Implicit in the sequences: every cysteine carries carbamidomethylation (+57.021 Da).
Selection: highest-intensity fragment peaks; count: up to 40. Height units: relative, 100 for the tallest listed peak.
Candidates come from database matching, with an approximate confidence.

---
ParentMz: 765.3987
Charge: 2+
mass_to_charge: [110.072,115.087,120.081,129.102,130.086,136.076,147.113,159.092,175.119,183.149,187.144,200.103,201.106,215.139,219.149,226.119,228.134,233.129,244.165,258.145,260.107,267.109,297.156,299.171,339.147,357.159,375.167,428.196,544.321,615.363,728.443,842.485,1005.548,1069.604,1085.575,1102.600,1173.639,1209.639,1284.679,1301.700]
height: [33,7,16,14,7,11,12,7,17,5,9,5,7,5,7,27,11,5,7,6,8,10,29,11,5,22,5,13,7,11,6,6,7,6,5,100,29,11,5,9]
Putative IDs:
1. MPQAPYNLAAQVAR, almost certain
PTMs: none; Calculated mass: 1528.7820 Da; Intensity explained: 67%; Bond coverage: 9 of 13; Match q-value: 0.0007; Protein's organism: Spodoptera frugiperda; Precursor neutral mass: 1528.783 Da
Interpreted peaks: 175.119 -> y1+, 544.321 -> y5+, 615.363 -> y6+, 728.443 -> y7+, 842.485 -> y8+, 1005.548 -> y9+, 1102.600 -> y10+, 1173.639 -> y11+, 1301.700 -> y12+, 357.159 -> b3+, 428.196 -> b4+, 1085.575 -> y10-NH3+, 1284.679 -> y12-NH3+, 339.147 -> b3-H2O+, 201.106 -> a2+, 200.103 -> internal QA, 226.119 -> internal PQ, 228.134 -> internal NL, 297.156 -> internal PQA, 299.171 -> internal NLA, 375.167 -> internal PYN, 136.076 -> Imm-Y

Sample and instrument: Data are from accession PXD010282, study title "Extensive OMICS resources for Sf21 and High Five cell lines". Species listed for the study: Spodoptera frugiperda and Trichoplusia ni. Sample details: strain: Sf21; material: cells; extract: tryptic peptides, high pH reversed-phase prefractionated; method: MaxQuant Andromeda peak list, HCD FTMS. Digestion enzyme: trypsin. Where isotope peaks gave a fragment's charge, it was converted to its singly charged m/z.